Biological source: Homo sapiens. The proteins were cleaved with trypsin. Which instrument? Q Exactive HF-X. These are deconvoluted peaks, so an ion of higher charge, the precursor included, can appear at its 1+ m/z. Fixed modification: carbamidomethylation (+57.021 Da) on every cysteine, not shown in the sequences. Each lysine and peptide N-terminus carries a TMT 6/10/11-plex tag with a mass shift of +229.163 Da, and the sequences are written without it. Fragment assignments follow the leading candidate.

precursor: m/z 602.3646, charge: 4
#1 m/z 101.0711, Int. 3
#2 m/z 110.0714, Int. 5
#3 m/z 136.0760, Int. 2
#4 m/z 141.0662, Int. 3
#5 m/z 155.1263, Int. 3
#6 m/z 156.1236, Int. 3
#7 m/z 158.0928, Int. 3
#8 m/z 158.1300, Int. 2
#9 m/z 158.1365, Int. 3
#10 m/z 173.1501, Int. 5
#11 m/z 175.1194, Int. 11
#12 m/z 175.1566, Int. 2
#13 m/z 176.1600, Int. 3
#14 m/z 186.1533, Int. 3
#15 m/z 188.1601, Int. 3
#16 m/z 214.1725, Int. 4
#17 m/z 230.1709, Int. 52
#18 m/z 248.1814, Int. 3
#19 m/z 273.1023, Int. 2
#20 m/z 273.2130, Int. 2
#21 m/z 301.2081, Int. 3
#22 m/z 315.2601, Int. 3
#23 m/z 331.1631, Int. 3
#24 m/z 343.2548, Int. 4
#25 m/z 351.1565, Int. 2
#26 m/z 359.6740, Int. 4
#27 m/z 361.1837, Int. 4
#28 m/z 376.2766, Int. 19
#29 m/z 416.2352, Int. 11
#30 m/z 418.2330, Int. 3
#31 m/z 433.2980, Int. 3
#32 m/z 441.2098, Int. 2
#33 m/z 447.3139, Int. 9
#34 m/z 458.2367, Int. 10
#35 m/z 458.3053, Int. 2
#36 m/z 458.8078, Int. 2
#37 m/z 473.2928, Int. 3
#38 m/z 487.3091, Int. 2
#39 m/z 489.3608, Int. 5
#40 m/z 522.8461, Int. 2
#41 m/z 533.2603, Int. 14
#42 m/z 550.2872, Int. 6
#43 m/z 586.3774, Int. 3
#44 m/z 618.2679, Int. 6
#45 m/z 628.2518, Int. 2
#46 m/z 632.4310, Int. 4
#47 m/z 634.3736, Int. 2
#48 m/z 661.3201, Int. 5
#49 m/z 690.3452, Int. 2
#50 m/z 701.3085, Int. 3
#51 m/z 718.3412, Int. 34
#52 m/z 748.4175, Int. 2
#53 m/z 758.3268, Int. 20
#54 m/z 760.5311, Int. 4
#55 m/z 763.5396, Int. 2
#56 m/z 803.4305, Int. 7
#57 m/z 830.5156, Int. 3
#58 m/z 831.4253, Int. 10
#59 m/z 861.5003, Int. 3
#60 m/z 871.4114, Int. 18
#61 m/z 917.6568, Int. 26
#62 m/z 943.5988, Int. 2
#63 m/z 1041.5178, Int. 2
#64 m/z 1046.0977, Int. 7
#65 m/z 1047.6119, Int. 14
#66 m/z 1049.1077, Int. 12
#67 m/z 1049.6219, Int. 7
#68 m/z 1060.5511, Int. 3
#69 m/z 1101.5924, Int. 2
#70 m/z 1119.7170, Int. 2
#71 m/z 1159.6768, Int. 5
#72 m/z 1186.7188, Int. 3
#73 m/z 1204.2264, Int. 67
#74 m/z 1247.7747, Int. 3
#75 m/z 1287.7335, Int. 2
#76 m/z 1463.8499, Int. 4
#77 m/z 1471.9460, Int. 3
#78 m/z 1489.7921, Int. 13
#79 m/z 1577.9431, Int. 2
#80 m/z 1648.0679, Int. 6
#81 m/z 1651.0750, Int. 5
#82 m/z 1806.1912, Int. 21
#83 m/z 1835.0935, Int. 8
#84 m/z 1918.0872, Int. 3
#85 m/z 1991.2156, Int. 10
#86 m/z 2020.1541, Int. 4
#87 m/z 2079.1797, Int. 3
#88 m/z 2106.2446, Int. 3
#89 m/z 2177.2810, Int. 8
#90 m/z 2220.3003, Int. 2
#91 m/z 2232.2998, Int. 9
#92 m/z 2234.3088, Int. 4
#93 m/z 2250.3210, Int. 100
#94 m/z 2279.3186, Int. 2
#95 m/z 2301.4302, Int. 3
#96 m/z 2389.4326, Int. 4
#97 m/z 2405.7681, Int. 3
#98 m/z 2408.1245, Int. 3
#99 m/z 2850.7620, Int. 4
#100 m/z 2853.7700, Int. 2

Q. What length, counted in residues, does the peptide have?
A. It contains 14 residues.

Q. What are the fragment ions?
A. y1 +K (376.2766) | y2 +L (489.3608) | y4 +AK (917.6568) | y6 +SD (1119.7170) | y7 +Q (1247.7747) | y9 +SE (1463.8499) | y12 +GKI (1991.2156) | y13 +D (2106.2446) | b1 +A (301.2081) | b2 +D (416.2352) | b4 +GK (830.5156) | b5 +I (943.5988) | b7 +SE (1159.6768) | b8 +Q (1287.7335) | b10 +SD (1489.7921) | b12 +AK (1918.0872) | a1 (273.2130) | imm(Q) (101.0711) | cleaved tag (230.1709)

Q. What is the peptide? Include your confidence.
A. ADGKISEQSDAKLK - very strong

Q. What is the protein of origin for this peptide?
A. ATP synthase F(1) complex subunit alpha, mitochondrial (ATP5F1A, P25705), residues 528 to 541.

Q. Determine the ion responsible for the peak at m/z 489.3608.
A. Ion: y2. m/z: 489.3608. Corresponds to the last 2 residues (LK), charge 1+.

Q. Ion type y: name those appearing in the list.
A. y1, y2, y4, y6, y7, y9, y12 and y13.